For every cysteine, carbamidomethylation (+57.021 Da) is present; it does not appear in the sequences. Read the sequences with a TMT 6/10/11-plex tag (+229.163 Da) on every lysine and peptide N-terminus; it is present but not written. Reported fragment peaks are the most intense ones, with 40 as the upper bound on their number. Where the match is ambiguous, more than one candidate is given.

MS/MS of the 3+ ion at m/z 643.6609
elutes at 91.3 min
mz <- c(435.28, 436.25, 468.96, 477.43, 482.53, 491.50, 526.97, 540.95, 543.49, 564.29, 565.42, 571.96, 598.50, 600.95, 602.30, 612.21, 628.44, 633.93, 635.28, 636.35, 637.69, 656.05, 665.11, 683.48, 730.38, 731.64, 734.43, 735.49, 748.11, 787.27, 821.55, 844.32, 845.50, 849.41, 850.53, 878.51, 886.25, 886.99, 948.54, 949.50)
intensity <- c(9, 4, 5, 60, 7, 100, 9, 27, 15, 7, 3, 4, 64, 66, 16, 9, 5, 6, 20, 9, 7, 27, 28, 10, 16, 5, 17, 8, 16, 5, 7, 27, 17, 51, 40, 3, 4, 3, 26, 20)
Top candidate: QQDEGGHVDVAEFLR (confident, 99%)
Calculated mass: 1927.9591 Da
Precursor mass error: +0.9 ppm
Explained intensity: 69%
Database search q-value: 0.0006
Source protein: Mannosyl-oligosaccharide glucosidase (PAPYR_18, A0ABQ8UWK2)
Ions assigned:
mz,ion
435.28,y3
564.29,y4
635.28,y5
734.43,y6
849.41,y7
948.54,y8
543.49,y9 2+
571.96,y10 2+
665.11,y12 2+
730.38,b4
787.27,b5
844.32,b6
491.50,b7 2+
540.95,b8 2+
598.50,b9 2+
683.48,b11 2+
748.11,b12 2+
821.55,b13 2+
656.05,y12-H2O 2+
637.69,precursor-H2O 3+
565.42,y4 13C
636.35,y5 13C
735.49,y6 13C
845.50,b6 13C
949.50,y8 13C

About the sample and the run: Biological source: Paratrimastix pyriformis. Proteins were proteolysed with trypsin. Peptides were fragmented with CID and the spectra were recorded on Orbitrap Fusion. Expect fragment mass errors of up to 0.5 m/z.